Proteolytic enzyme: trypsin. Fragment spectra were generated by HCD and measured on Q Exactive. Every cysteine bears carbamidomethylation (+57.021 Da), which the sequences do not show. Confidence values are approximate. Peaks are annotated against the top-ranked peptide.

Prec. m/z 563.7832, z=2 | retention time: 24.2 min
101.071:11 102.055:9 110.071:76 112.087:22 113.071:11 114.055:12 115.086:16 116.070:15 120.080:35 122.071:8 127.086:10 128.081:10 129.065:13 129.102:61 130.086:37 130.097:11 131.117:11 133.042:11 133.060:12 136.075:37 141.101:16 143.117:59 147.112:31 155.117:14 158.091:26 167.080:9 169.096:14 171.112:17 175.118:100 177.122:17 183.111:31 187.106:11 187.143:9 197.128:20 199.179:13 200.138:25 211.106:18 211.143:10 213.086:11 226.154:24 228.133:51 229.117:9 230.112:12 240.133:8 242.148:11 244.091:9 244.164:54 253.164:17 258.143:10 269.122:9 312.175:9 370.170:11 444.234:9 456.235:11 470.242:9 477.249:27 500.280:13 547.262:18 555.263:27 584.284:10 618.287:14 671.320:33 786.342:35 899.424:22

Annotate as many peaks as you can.
110.071 (immonium H) | 112.087 (immonium R-NH3) | 158.091 (y1-NH3) | 175.118 (y1) | 200.138 (a2) | 211.106 (b2-NH3) | 228.133 (b2) | 312.175 (y2) | 470.242 (y4) | 555.263 (precursor-NH3²⁺) | 584.284 (y5) | 671.320 (y6) | 786.342 (y7) | 899.424 (y8)

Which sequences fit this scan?
LNIDSNASHR, 0.99